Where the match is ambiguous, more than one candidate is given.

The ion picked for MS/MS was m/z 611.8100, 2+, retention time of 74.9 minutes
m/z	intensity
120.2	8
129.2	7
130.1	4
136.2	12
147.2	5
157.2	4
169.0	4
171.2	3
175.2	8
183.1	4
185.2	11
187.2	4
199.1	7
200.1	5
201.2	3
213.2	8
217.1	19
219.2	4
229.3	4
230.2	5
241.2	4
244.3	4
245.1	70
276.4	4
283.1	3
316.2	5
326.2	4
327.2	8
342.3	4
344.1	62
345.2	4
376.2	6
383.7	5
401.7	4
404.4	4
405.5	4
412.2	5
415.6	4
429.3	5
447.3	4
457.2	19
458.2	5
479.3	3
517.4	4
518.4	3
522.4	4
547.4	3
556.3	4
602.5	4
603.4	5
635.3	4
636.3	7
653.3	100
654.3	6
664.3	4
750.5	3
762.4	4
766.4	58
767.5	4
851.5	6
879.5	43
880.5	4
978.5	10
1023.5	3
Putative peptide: DEVILPYW[+31.9898]R (highly likely, 90%)
Modified residues: dioxidation on W8 | Molecular formula: C57H83N13O17 | Monoisotopic mass: 1221.6030 Da | Mass error: +2.0 ppm | Matched intensity: 72% | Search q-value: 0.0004 | Order not fixed by the main ion series: D1-E2, Y7-W8
Fragment annotation:
120.2	8	?
129.2	7	?
130.1	4	?
136.2	12	immonium Y
147.2	5	?
157.2	4	y1-H2O+
169.0	4	?
171.2	3	?
175.2	8	y1+
183.1	4	?
185.2	11	?
187.2	4	?
199.1	7	?
200.1	5	?
201.2	3	?
213.2	8	?
217.1	19	a2+
219.2	4	?
229.3	4	?
230.2	5	?
241.2	4	?
244.3	4	?
245.1	70	b2+
276.4	4	?
283.1	3	?
316.2	5	a3+
326.2	4	b3-H2O+
327.2	8	y4++
342.3	4	?
344.1	62	b3+
345.2	4	?
376.2	6	y2-NH3+
383.7	5	y5++
401.7	4	?
404.4	4	?
405.5	4	?
412.2	5	?
415.6	4	?
429.3	5	?
447.3	4	?
457.2	19	b4+
458.2	5	b4+ isotope
479.3	3	?
517.4	4	?
518.4	3	?
522.4	4	?
547.4	3	?
556.3	4	y3+
602.5	4	?
603.4	5	?
635.3	4	y4-H2O+
636.3	7	y4-NH3+
653.3	100	y4+
654.3	6	y4+ isotope
664.3	4	?
750.5	3	?
762.4	4	?
766.4	58	y5+
767.5	4	y5+ isotope
851.5	6	?
879.5	43	y6+
880.5	4	y6+ isotope
978.5	10	y7+
1023.5	3	?

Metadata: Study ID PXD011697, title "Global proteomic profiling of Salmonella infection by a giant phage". Origin (species): Salmonella phage SPN3US. Experimental condition: material: cells; medium: M9CA medium with glucose. The proteins were cleaved with trypsin. Instrument: Orbitrap Fusion Lumos. Fragment m/z values are accurate only to about 0.5.